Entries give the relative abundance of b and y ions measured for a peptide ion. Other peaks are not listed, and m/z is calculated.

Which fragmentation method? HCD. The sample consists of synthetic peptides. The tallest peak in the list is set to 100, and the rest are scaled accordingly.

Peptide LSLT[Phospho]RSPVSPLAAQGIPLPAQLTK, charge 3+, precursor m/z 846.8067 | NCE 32
1. x=867.530 y=100.0 y8
2. x=657.393 y=34.0 y6
3. x=779.903 y=18.0 b15^2+
4. x=1037.635 y=17.0 y10
5. x=934.476 y=14.0 b8
6. x=1021.508 y=10.0 b9
7. x=616.326 y=9.0 b11^2+
8. x=651.844 y=7.0 b12^2+
9. x=687.363 y=7.0 b13^2+
10. x=738.355 y=6.0 b6
11. x=201.123 y=5.0 b2
12. x=559.784 y=5.0 b10^2+
13. x=980.614 y=5.0 y9
14. x=1373.719 y=5.0 b13
15. x=147.113 y=4.0 y1
16. x=434.269 y=4.0 y8^2+
17. x=751.392 y=4.0 b14^2+
18. x=1231.645 y=4.0 b11
19. x=1236.731 y=4.0 y12
20. x=1302.682 y=4.0 b12
21. x=248.160 y=3.0 y2
22. x=489.303 y=3.0 y4
23. x=1165.694 y=3.0 y11
24. x=361.245 y=2.0 y3
25. x=651.323 y=2.0 b5
26. x=770.477 y=2.0 y7
27. x=329.200 y=1.0 y6^2+

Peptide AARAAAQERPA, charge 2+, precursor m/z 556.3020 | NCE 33
1. x=463.252 y=100.0 b9^2+
2. x=520.783 y=64.0 y10^2+
3. x=187.108 y=60.0 y2
4. x=813.421 y=37.0 y8
5. x=742.384 y=35.0 y7
6. x=769.395 y=24.0 b8
7. x=343.209 y=22.0 y3
8. x=299.183 y=20.0 b3
9. x=671.347 y=20.0 y6
10. x=512.294 y=18.0 b6
11. x=640.353 y=15.0 b7
12. x=143.081 y=11.0 b2
13. x=600.310 y=11.0 y5
14. x=485.265 y=8.0 y9^2+
15. x=472.251 y=6.0 y4
16. x=511.778 y=6.0 b10^2+

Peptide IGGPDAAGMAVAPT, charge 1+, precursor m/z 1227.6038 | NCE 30
1. x=841.387 y=100.0 b10
2. x=940.456 y=61.0 b11
3. x=770.350 y=58.0 b9
4. x=582.288 y=43.0 b7
5. x=1011.493 y=40.0 b12
6. x=217.118 y=26.0 y2
7. x=511.251 y=26.0 b6
8. x=440.214 y=22.0 b5
9. x=288.155 y=10.0 y3
10. x=325.187 y=4.0 b4
11. x=171.113 y=2.0 b2
12. x=387.224 y=2.0 y4

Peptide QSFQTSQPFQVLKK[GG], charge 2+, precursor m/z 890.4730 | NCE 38
1. x=389.251 y=100.0 y2
2. x=261.156 y=64.0 y1
3. x=502.335 y=53.0 y3
4. x=973.583 y=42.0 y7
5. x=363.166 y=33.0 b3
6. x=216.098 y=27.0 b2
7. x=601.403 y=21.0 y4
8. x=1188.674 y=7.0 y9
9. x=876.530 y=6.0 y6
10. x=1289.721 y=6.0 y10
11. x=491.225 y=5.0 b4
12. x=729.462 y=4.0 y5

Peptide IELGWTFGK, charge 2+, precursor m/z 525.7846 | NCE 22
1. x=808.435 y=100.0 y7
2. x=243.134 y=79.0 b2
3. x=695.351 y=33.0 y6
4. x=937.478 y=21.0 y8
5. x=356.218 y=10.0 b3
6. x=404.721 y=7.0 y7^2+
7. x=452.250 y=6.0 y4
8. x=638.330 y=6.0 y5
9. x=204.134 y=3.0 y2
10. x=351.203 y=3.0 y3
11. x=413.239 y=2.0 b4
12. x=599.319 y=2.0 b5
13. x=469.243 y=1.0 y8^2+

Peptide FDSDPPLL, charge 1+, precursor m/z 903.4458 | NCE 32
1. x=439.292 y=100.0 y4
2. x=342.239 y=18.0 y3
3. x=772.351 y=7.0 b7
4. x=263.103 y=5.0 b2
5. x=562.214 y=5.0 b5
6. x=465.162 y=4.0 b4
7. x=659.267 y=4.0 b6
8. x=245.186 y=2.0 y2
9. x=350.135 y=2.0 b3

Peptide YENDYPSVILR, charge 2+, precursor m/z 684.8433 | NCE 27
1. x=684.440 y=100.0 y6
2. x=293.113 y=32.0 b2
3. x=1076.573 y=26.0 y9
4. x=847.504 y=19.0 y7
5. x=522.183 y=16.0 b4
6. x=962.531 y=9.0 y8
7. x=401.287 y=7.0 y3
8. x=288.203 y=5.0 y2
9. x=407.156 y=5.0 b3
10. x=587.388 y=5.0 y5
11. x=175.119 y=4.0 y1
12. x=342.724 y=3.0 y6^2+
13. x=685.246 y=3.0 b5
14. x=1205.616 y=3.0 y10
15. x=424.255 y=2.0 y7^2+
16. x=500.355 y=1.0 y4

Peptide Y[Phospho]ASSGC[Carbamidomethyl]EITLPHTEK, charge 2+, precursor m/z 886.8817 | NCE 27
1. x=611.315 y=100.0 y5
2. x=825.446 y=39.0 y7
3. x=729.848 y=25.0 y13^2+
4. x=724.399 y=19.0 y6
5. x=938.531 y=17.0 y8
6. x=1284.625 y=16.0 y11
7. x=686.332 y=13.0 y12^2+
8. x=1067.573 y=13.0 y9
9. x=315.074 y=10.0 b2
10. x=1162.449 y=10.0 b10
11. x=377.203 y=9.0 y3
12. x=835.233 y=9.0 b7
13. x=948.317 y=9.0 b8
14. x=1227.604 y=8.0 y10
15. x=514.262 y=7.0 y4
16. x=1371.657 y=7.0 y12
17. x=402.106 y=6.0 b3
18. x=1049.365 y=6.0 b9
19. x=765.367 y=5.0 y14^2+
20. x=642.816 y=4.0 y11^2+
21. x=706.190 y=4.0 b6
22. x=276.155 y=3.0 y2
23. x=1458.689 y=3.0 y13
24. x=147.113 y=2.0 y1
25. x=489.138 y=2.0 b4
26. x=546.160 y=2.0 b5
27. x=614.306 y=2.0 y10^2+
28. x=1396.560 y=2.0 b12
29. x=813.829 y=1.0 b14^2+
30. x=1497.608 y=1.0 b13

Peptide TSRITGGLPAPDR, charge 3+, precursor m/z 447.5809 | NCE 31
1. x=555.289 y=100.0 y5
2. x=673.363 y=74.0 b7
3. x=387.199 y=68.0 y3
4. x=278.148 y=56.0 y5^2+
5. x=786.447 y=39.0 b8
6. x=458.236 y=26.0 y4
7. x=175.119 y=20.0 y1
8. x=194.103 y=3.0 y3^2+
9. x=337.185 y=3.0 b7^2+
10. x=345.188 y=3.0 b3
11. x=559.320 y=2.0 b5
12. x=616.341 y=2.0 b6
13. x=290.146 y=1.0 y2

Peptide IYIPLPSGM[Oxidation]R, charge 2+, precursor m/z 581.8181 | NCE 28
1. x=773.397 y=100.0 y7
2. x=277.155 y=78.0 b2
3. x=563.261 y=23.0 y5
4. x=387.202 y=21.0 y7^2+
5. x=443.744 y=17.0 y8^2+
6. x=390.239 y=8.0 b3
7. x=886.482 y=8.0 y8
8. x=282.134 y=4.0 y5^2+
9. x=487.292 y=2.0 b4
10. x=676.345 y=2.0 y6
11. x=1049.545 y=1.0 y9